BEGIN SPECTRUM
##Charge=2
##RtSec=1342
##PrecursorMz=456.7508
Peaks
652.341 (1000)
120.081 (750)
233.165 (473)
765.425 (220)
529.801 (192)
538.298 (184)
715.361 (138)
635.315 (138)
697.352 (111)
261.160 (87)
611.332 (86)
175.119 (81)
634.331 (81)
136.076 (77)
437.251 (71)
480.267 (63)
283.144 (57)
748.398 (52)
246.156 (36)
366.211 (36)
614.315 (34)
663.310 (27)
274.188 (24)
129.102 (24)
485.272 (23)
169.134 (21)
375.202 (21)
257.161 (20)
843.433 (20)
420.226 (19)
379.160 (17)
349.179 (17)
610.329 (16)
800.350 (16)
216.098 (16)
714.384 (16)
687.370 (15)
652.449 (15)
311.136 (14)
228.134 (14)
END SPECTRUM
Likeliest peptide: FLNTYVR - very high, 99%
Modifications: none; Monoisotopic mass: 911.4865 Da; Precursor mass error: +0.6 ppm; Backbone bonds with an ion: 6 of 6; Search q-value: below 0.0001; Stretches of unproven order: none
Peak labels: 120.081 [imm F] | 136.076 [imm Y] | 175.119 [y1] | 216.098 [NT internal] | 228.134 [LN internal] | 233.165 [a2] | 257.161 [y2-NH3] | 261.160 [b2] | 274.188 [y2] | 375.202 [b3] | 379.160 [NTY internal] | 420.226 [y3-NH3] | 437.251 [y3] | 538.298 [y4] | 634.331 [y5-H2O] | 635.315 [y5-NH3] | 652.341 [y5] | 748.398 [y6-NH3] | 765.425 [y6]

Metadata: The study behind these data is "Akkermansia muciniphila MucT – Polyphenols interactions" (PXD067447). This sample is of Akkermansia muciniphila ATCC BAA-835 origin. The sample: strain: MucT (ATCC BAA-835); material: cells; medium: basal medium; treatment: vehicle control; time: 12 h. The peptides come from proteins digested with trypsin. Instrument: Orbitrap Exploris 480, HCD.